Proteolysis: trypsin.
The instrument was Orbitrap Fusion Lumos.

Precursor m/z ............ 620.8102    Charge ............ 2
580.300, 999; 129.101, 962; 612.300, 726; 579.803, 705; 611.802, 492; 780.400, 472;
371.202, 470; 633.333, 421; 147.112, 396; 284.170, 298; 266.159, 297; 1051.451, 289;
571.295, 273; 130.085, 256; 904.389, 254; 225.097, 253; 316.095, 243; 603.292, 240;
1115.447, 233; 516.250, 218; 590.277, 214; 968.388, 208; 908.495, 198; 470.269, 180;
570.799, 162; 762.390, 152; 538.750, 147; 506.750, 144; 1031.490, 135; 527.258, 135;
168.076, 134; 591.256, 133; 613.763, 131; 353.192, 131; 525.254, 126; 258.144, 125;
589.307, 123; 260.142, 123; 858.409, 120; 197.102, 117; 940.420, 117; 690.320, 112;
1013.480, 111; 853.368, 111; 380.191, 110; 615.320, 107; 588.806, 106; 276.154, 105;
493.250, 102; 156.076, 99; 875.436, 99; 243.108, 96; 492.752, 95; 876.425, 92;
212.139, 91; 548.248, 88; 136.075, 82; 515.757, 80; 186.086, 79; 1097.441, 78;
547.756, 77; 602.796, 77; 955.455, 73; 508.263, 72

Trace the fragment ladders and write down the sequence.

The precursor at m/z 620.8102, charge 2+, has a neutral mass of 1239.606 Da.

y ladder (C-terminus first), start = water + proton (19.018):
y1 147.112: +128.094 = K
y2 284.170: +137.058 = H
y3 371.202: +87.032 = S
y4 470.269: +99.067 = V
y5 633.333: +163.064 = Y
y6 780.400: +147.067 = F
y7 908.495: +128.095 = K
From the last y ion to the whole peptide (MH+): 332.12 = a gap, not read here

These singly charged ions give only part of the sequence: <gap 332.12>KFYVSHK.

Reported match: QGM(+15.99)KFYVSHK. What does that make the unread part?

- QGM(+15.99): calculated 332.115, observed 332.12
Total: 1239.607 Da calculated, 1239.606 Da from the precursor.

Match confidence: 90%
Fragment assignments: 147.112 (y1), 284.170 (y2), 371.202 (y3), 470.269 (y4), 633.333 (y5), 780.400 (y6), 908.495 (y7), 186.086 (b2), 547.756 (b9²⁺), 129.101 (y1-H2O), 130.085 (y1-NH3), 266.159 (y2-H2O), 353.192 (y3-H2O), 615.320 (y5-H2O), 762.390 (y6-H2O), 168.076 (b2-H2O), 316.095 (b3-NH3), 590.277 (b5-H2O), 591.256 (b5-NH3), 940.420 (b8-NH3), 538.750 (b9-H2O²⁺), 588.806 (precursor-CH4SO²⁺), 611.802 (precursor-H2O²⁺), 612.300 (precursor-NH3²⁺), 197.102 (int. SH-CO), 225.097 (int. SH), 136.075 (Imm-Y), 589.307 (precursor-CH4SO²⁺ isotope)